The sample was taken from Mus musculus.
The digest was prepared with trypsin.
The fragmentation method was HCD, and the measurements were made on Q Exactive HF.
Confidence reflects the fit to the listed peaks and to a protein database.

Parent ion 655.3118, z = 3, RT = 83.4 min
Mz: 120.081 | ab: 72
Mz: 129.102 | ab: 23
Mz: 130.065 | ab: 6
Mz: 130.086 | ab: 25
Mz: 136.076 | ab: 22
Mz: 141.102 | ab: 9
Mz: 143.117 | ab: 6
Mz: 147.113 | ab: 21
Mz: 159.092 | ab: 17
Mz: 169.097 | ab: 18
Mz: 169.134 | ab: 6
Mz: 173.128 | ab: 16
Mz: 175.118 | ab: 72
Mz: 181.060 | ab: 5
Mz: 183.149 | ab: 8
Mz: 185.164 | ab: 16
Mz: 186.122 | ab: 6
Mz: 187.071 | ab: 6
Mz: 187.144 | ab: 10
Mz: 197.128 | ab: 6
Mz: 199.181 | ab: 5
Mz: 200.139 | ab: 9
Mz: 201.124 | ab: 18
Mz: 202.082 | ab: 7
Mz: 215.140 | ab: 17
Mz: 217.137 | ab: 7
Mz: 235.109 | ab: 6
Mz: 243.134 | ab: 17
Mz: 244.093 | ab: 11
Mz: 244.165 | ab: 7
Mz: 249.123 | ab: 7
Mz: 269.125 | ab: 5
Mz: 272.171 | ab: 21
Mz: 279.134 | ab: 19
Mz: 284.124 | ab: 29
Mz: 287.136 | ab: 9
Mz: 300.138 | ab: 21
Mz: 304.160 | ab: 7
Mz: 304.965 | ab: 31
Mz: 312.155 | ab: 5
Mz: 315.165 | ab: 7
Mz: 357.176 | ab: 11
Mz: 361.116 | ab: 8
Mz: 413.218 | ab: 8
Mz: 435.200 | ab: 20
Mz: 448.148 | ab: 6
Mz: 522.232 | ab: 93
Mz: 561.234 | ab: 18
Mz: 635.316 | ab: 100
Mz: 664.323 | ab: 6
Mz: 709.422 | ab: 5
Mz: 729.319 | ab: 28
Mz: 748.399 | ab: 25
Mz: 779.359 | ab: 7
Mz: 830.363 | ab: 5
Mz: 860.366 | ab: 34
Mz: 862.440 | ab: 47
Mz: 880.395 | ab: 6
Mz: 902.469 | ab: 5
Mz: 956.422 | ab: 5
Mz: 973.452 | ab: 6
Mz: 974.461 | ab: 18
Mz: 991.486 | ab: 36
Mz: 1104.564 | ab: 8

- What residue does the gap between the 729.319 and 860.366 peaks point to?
  Observed difference: 131.047. Matching residue: methionine (M). Residue mass: 131.040.

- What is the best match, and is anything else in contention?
  LSNMDPAMLENLLSMER (99%)

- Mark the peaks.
  y1 at 175.118; y2 at 304.160; y3 at 435.200; y4 at 522.232; y5 at 635.316; y6 at 748.399; y7 at 862.440; y8 at 991.486; y9 at 1104.564; b2 at 201.124; b3 at 315.165; b5 at 561.234; b7 at 729.319; b8 at 860.366; b9 at 973.452; y2-NH3 at 287.136; y8-NH3 at 974.461; b9-NH3 at 956.422; a2 at 173.128; PA-CO internal at 141.102; PA internal at 169.097; SN internal at 202.082; LE-CO internal at 215.140; LE internal at 243.134; EN internal at 244.093; DPA internal at 284.124; PAM internal at 300.138; LEN internal at 357.176; NMD internal at 361.116; PAML internal at 413.218; SNMD internal at 448.148

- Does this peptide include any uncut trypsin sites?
  None present.

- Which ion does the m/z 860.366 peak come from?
  m/z 860.366: b8, the first 8 residues (LSNMDPAM), charge 1+.

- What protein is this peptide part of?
  Kinesin-like protein KIF22 (Kif22, Q3V300), residues 427 to 443.

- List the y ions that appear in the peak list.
  y1, y2, y3, y4, y5, y6, y7, y8 and y9.